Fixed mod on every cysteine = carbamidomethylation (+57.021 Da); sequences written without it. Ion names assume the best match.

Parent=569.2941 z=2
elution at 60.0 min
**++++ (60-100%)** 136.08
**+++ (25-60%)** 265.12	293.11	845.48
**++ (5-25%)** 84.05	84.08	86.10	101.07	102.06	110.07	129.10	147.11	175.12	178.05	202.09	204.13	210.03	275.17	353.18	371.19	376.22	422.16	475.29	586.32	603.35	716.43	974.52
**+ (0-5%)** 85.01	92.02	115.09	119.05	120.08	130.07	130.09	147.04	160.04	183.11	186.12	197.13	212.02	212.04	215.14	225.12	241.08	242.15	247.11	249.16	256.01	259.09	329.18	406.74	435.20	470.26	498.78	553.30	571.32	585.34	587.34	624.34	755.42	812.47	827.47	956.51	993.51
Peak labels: 136.08 is Y immonium, 265.12 is a(2), 293.11 is b(2), 845.48 is y(8), 376.22 is y(4), 86.10 is L/I immonium, 129.10 is y(1)-H2O, 716.43 is y(7), 475.29 is y(5), 275.17 is y(3), 422.16 is b(3), 603.35 is y(6), 204.13 is y(2), 974.52 is y(9), 84.08 is K-NH3 immonium, 102.06 is E immonium, 84.05 is E-H2O immonium, 586.32 is y(6)-NH3, 101.07 is Q immonium, 371.19 is internal-ELQ, 147.11 is y(1), 353.18 is internal-ELQ-H2O, 827.47 is y(8)-H2O, 242.15 is internal-LQ, 956.51 is y(9)-H2O, 186.12 is y(2)-H2O, 259.09 is internal-EE, 130.09 is y(1)-NH3, 585.34 is y(6)-H2O, 470.26 is internal-ELQV, 241.08 is internal-EE-H2O, 329.18 is internal-QVT
Best candidate: YEELQVTAGK
Assignment confidence: highly likely
Alternative assignments: none found
Monoisotopic mass: 1136.5714 Da; Intensity explained: 80%; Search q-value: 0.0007; Protein: Keratin, type II cytoskeletal 79 (KRT79, Q5XKE5); Species: Homo sapiens; Observed mass: 1136.574 Da; Residues whose order the peaks leave open: none

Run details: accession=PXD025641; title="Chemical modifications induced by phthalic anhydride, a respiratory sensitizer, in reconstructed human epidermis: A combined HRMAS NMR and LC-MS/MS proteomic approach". This sample is of Homo sapiens origin. Digestion was done with trypsin. Acquisition instrument: Q Exactive HF.